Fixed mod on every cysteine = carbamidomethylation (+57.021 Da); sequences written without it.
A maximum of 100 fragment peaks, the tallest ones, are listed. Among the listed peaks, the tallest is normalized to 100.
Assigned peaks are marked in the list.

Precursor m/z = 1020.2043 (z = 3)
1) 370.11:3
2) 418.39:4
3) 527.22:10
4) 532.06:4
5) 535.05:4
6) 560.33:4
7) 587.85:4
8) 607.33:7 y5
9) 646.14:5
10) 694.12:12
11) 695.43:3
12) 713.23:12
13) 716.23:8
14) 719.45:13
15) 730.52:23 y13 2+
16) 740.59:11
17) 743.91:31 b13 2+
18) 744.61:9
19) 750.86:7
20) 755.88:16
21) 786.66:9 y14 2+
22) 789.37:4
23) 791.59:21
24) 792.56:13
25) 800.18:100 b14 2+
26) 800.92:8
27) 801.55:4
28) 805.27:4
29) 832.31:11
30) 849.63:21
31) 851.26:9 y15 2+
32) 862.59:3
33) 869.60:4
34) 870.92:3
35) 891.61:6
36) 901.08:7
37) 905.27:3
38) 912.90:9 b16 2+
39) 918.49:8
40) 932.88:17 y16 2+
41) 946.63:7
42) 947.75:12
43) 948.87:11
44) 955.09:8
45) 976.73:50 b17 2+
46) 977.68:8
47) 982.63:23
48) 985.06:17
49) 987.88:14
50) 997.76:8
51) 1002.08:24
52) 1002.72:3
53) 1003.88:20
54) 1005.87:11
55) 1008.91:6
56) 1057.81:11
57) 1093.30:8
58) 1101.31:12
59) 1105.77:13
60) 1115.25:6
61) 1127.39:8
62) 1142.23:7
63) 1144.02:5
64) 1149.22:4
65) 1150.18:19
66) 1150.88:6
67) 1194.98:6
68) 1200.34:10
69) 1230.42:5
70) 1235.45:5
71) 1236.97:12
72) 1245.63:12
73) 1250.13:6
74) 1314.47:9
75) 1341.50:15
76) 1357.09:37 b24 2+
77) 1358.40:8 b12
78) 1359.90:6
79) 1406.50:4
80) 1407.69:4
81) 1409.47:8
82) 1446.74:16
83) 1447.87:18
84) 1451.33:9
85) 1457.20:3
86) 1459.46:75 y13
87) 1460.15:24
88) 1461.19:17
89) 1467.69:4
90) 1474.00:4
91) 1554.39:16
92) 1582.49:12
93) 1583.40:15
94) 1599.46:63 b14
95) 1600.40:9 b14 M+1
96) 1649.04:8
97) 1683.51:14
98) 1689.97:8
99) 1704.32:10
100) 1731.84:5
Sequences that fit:
* QAATLVHCSNLYQIPQQADLAEFIVTK (likely, 75%)
Neutral mass: 3057.591 Da

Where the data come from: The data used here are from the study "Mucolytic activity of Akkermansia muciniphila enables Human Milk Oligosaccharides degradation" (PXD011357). The sample was prepared from Akkermansia muciniphila ATCC BAA-835. Recorded for this sample: strain: Muc T (ATCC BAA-835); material: cells; genotype: wild type; medium: basal medium with 0.5% purified mucin; time: 15 h. Protein cleavage by trypsin. Run on LTQ Orbitrap, fragmented with CID. Fragment m/z values are accurate only to about 0.5.